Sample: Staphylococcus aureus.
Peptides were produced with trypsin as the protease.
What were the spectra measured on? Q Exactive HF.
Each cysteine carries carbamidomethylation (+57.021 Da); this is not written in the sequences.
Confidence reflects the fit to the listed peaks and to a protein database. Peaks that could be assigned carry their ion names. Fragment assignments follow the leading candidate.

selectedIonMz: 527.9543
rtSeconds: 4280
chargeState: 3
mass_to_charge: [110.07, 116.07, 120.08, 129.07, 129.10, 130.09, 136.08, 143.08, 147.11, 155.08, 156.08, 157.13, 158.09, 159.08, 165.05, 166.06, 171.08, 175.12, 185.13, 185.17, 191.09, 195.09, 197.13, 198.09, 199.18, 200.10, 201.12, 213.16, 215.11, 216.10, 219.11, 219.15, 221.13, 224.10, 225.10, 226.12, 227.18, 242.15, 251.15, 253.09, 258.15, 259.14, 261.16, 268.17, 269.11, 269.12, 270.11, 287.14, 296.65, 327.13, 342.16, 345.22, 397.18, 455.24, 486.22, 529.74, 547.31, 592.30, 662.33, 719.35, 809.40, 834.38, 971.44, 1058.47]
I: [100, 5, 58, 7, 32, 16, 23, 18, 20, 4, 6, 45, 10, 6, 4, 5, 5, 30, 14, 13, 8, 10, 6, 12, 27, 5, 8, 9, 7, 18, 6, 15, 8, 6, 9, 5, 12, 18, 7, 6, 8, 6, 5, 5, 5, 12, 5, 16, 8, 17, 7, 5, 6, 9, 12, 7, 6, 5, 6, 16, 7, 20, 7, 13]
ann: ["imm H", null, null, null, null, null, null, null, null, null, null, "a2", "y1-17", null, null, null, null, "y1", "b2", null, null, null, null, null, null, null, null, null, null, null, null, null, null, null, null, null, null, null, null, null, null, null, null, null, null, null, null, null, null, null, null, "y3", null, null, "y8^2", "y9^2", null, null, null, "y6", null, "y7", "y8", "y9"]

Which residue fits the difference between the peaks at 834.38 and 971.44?
The gap comes to 137.06. The residue that fits is histidine (H), residue mass 137.06.

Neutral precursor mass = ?
That works out to 1580.841 Da: (m/z − 1.00728) × 3.

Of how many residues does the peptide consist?
Residues: 14.

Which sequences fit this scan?
  AIILISHDMNEVAR	99%